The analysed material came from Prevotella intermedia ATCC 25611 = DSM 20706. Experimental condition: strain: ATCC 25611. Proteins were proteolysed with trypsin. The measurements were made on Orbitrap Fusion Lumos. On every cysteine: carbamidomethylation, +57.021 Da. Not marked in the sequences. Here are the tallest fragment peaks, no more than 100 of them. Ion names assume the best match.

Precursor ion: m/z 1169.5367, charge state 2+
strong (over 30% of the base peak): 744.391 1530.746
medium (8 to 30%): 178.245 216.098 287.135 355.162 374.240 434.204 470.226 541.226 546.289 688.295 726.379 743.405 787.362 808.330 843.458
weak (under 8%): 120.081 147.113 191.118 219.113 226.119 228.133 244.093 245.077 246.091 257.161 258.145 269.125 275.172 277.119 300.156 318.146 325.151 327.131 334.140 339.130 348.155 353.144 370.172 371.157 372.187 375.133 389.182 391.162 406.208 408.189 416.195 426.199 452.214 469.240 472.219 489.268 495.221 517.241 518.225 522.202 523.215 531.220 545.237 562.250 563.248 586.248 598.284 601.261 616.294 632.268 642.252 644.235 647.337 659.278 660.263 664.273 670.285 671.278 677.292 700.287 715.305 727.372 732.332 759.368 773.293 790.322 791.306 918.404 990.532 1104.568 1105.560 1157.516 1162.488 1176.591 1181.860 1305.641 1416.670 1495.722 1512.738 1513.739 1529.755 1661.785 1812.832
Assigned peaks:
147.113: y1+ +K
275.172: y2+ +Q
374.240: y3+ +V
489.268: y4+ +N[+0.9840]
546.289: y5+ +G
647.337: y6+ +T
744.391: y7+ +P
843.458: y8+ +V
990.532: y9+ +F
1105.560: y10+ +D
1176.591: y11+ +A
1305.641: y12+ +E
1530.746: y14+ +PQ
1661.785: y15+ +M
216.098: b3+ +SGA
287.135: b4+ +A
434.204: b5+ +F
563.248: b6+ +E
677.292: b7+ +N
808.330: b8+ +M
1162.488: b11+ +PQE
257.161: y2-H2O+
258.145: y2-NH3+
726.379: y7-H2O+
1416.670: y13-NH3+
1512.738: y14-H2O+
269.125: b4-H2O+
416.195: b5-H2O+
545.237: b6-H2O+
659.278: b7-H2O+
660.263: b7-NH3+
790.322: b8-H2O+
791.306: b8-NH3+
406.208: a5+
191.118: int. AF-CO
219.113: int. AF
226.119: int. PQ
228.133: int. VQ
244.093: int. EN
246.091: int. NM
277.119: int. FE
334.140: int. ADF
348.155: int. AFE
355.162: int. PQE
371.157: int. PTGN[+0.9840]
375.133: int. ENM
391.162: int. FEN
426.199: int. PQEA
470.226: int. PTGN[+0.9840]V
522.202: int. FENM
541.226: int. PQEAD
598.284: int. PTGN[+0.9840]VQ
688.295: int. PQEADF
120.081: immonium F
1513.739: y14-H2O+ iso1
Best hit: SGAAFENMPQEADFVPTGN[+0.9840]VQK (99%)
Chemical formula: C101H152N26O36S
Intensity explained: 73%
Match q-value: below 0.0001
Precursor neutral mass: 2337.059 Da
Residues whose order the peaks leave open: S1-A3, P9-Q10